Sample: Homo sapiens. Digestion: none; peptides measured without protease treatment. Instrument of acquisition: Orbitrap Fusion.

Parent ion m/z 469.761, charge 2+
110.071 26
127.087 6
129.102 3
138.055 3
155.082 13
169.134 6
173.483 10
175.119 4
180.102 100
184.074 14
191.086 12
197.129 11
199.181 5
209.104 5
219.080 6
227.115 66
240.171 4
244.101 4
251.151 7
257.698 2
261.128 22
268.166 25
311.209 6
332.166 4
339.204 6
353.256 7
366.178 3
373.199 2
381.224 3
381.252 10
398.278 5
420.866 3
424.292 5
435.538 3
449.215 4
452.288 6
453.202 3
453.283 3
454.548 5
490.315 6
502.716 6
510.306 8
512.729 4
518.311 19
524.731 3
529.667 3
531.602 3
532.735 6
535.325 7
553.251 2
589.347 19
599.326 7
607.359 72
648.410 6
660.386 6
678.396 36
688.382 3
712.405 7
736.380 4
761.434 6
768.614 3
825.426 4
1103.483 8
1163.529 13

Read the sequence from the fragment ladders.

Precursor neutral mass is 937.507 Da (m/z 469.761, charge state 2+).

y-ion ladder, read starting at the C-terminus, from H2O plus a proton (19.018):
y2 227.115: +208.097 = a gap consistent with A + H
y4 453.283: +226.168 = a gap consistent with L/I + L/I
y5 510.306: +57.023 = G
y6 607.359: +97.053 = P
y7 678.396: +71.037 = A
y8 825.426: +147.030 = M(+15.99)
Delta mass, final y ion to intact peptide (MH+): 113.09 = L/I

b series, N-terminal residue first, counted from a proton (1.007):
b2 261.128: +260.121 = a gap consistent with L/I + M(+15.99), or P + Y
b3 332.166: +71.038 = A
b? 599.326: +267.160 = a gap (residues unknown)
b? 712.405: +113.079 = L/I
The whole peptide (MH+ - H2O) lies 208.10 above the last b ion, matching a gap consistent with A + H

The complement of y 453.283 lies 113.09 from b 599.326: L/I

Result: LM[Oxidation]APGLL[208.097], incomplete where a mass is shown. Mass does not tell L from I, so L stands for either.

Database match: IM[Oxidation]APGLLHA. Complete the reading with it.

HA accounts for the 208.097 gap (calc. 208.096).
Calculated mass 937.506 Da; observed 937.507 Da.

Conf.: confident, 99%
Annotation: 110.071 [imm H], 197.129 [b2-CH4SO], 209.104 [y2-H2O], 227.115 [y2], 261.128 [b2], 268.166 [b3-CH4SO], 332.166 [b3], 339.204 [APGL internal], 381.252 [PGLL internal], 453.283 [y4], 510.306 [y5], 518.311 [PGLLH internal], 535.325 [b6-CH4SO], 599.326 [b6], 607.359 [y6], 648.410 [b7-CH4SO], 678.396 [y7], 712.405 [b7], 761.434 [y8-CH4SO], 825.426 [y8]